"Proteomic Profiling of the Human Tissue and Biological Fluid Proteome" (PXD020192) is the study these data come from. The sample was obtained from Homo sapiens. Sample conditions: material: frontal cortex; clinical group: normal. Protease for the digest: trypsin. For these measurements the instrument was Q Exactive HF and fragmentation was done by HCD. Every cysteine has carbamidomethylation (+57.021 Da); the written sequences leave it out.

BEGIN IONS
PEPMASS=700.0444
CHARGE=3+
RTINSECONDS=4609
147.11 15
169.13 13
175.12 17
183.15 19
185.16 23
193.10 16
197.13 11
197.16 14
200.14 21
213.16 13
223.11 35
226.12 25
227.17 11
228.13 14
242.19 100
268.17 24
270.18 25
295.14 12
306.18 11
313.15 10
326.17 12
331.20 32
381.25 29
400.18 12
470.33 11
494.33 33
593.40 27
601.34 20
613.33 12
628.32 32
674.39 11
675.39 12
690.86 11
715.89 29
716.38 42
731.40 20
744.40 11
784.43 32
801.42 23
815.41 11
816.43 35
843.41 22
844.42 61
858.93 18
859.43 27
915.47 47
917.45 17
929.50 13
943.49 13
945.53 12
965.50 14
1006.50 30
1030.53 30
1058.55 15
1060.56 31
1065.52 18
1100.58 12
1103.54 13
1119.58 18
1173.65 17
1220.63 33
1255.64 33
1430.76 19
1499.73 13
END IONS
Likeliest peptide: SYPGLLIVPQSVQDNALQR
Chance of being right: 90%
Chemical formula: C93H152N26O29 | Monoisotopic mass: 2097.1219 Da | Error: -5.0 ppm | Share of listed intensity explained: 30% | Cleavages seen: 7 of 18 | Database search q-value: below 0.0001 | Source protein: Myotubularin-related protein 5 (SBF1, O95248)
Annotated peaks:
y1 175.12
y5 601.34
y6 716.38
y7 844.42
y8 943.49
y9 1030.53
y11 1255.64
y11 2+ 628.32
b6-H2O 613.33
a2 223.11
internal-PGL 268.17
internal-PQS-H2O 295.14
internal-PQS 313.15
internal-PGLL 381.25
internal-PGLLI 494.33
internal-PGLLIV 593.40